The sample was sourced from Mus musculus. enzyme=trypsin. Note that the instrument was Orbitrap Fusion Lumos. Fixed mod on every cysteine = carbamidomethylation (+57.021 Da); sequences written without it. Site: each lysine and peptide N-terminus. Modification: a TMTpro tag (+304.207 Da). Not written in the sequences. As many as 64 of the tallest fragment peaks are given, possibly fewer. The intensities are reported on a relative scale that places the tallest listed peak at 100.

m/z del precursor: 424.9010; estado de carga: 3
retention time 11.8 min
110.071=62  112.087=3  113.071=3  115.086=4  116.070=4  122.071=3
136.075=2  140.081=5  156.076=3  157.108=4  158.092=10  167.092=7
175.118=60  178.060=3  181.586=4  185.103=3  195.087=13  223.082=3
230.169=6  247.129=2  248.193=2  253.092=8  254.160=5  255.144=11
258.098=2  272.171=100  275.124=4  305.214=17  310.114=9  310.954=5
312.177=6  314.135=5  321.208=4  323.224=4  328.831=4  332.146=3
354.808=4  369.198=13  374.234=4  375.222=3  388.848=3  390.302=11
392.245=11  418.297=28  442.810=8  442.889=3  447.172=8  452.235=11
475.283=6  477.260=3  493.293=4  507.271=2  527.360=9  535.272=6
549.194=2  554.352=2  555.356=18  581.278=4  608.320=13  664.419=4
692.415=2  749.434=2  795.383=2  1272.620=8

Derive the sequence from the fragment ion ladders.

A neutral mass of 1271.681 Da follows from the precursor at m/z 424.9010 with charge 3+.

y series read C-terminus first; origin at water plus a proton (19.018):
y1 175.118: +156.100 = R
y2 272.171: +97.053 = P
y 581.278: +309.107 = an unassigned stretch
Going from the last y ion to the whole peptide (MH+): 691.41 = an unassigned stretch

Take a proton (1.007) as the start and read the b series from the N-terminus:
b1 418.297: +417.290 = L/I with the terminal +304.21
b2 555.356: +137.059 = H
b3 692.415: +137.059 = H
b4 749.434: +57.019 = G

Joining the ladders at b 749.434 and y 272.171: 252.09 = a gap consistent with D + H

These steps get as far as LHHG<gap 252.09>PR, leaving the gaps open. Leu and Ile weigh the same, so both are written L.

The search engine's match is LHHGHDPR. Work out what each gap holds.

252.09 = HD (calculated 252.086)
Peptide mass: 1271.681 Da (calculated).

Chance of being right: 0.99
Identified fragments:
  175.118 y1
  272.171 y2
  581.278 y5
  418.297 b1
  555.356 b2
  692.415 b3
  749.434 b4
  375.222 b4 2+
  157.108 y1-H2O
  158.092 y1-NH3
  254.160 y2-H2O
  255.144 y2-NH3
  390.302 a1
  527.360 a2
  664.419 a3
  167.092 int(HG-CO)
  195.087 int(HG)
  247.129 int(HH-CO)
  253.092 int(HD)
  275.124 int(HH)
  310.114 int(GHD)
  332.146 int(HHG)
  447.172 int(HGHD)
  110.071 imm H
  112.087 imm R-NH3
  305.214 tag ion